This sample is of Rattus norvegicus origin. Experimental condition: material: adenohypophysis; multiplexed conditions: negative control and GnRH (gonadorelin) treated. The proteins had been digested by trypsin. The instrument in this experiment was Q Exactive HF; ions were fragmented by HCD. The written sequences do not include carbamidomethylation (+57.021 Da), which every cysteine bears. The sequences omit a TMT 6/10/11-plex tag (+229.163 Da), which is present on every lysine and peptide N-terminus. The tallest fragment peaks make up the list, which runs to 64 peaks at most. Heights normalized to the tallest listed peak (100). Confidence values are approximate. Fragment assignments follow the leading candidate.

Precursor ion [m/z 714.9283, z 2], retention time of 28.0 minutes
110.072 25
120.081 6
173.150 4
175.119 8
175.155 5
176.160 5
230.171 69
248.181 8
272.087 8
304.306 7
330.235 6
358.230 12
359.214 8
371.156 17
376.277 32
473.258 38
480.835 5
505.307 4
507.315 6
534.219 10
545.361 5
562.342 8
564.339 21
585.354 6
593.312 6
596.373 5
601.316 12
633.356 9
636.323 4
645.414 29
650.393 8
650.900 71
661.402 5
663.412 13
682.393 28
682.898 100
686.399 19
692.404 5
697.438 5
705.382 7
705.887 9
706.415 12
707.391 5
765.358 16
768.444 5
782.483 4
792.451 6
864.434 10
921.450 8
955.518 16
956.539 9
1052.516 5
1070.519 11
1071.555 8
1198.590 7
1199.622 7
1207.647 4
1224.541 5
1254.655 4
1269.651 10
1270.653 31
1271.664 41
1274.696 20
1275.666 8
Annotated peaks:
  230.171 cleaved tag
  359.214 b(1)
  376.277 y(1)
  473.258 b(2)
  562.342 y(3)
  661.402 y(4)
  706.415 p-NH3++
  768.444 b(5)
Best candidate: ENPVVVGEK (confidence 0.90)
Backbone bonds with an ion: 5 of 8 | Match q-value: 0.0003 | Residues the ladder does not order: P3-V5, G7-E8
Further peaks fit a co-eluting peptide: QDYEVGMK [z=2] - y(2) 507.315, y(3) 564.339, b(3) 636.323, y(4) 663.412, y(5) 792.451, b(5) 864.434, b(6) 921.450, y(6) 955.518